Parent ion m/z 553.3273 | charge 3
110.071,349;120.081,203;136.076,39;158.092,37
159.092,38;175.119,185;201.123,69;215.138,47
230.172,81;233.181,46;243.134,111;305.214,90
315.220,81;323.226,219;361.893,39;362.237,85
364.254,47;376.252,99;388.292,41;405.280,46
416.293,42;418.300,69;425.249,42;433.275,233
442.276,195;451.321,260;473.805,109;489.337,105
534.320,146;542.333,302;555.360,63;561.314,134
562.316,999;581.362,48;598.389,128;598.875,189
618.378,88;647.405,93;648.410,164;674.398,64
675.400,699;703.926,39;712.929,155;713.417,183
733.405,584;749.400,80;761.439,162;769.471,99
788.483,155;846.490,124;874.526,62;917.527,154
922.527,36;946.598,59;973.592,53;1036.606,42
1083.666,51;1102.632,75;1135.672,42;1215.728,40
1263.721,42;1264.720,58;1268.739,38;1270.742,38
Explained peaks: 451.321 [y1]; 598.389 [y2]; 713.417 [y3]; 376.252 [b1]; 489.337 [b2]; 618.378 [b3]; 733.405 [b4]; 846.490 [b5]; 581.362 [y2-NH3]; 1264.720 [y8-H2O]; 120.081 [F immonium]; 305.214 [tag ion]
Sequence: [TMTpro]-ALEDLVDFK[TMTpro]
Assignment confidence: 99%
Modifications: a TMTpro tag on the N-terminus and a TMTpro tag on K9 | Molecular formula: C64[13C]14H126N12[15N]4O22 | Theoretical neutral mass: 1656.9584 Da | Precursor mass error: +1.0 ppm | Explained intensity: 23% | Cleavages seen: 8 of 8 | From protein: Proliferation marker protein Ki-67 (MKI67, P46013) | Precursor neutral mass: 1656.960 Da

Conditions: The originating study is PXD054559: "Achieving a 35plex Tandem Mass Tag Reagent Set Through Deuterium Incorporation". The sample material stems from Homo sapiens. Digest: trypsin. Peptide fragmentation: HCD.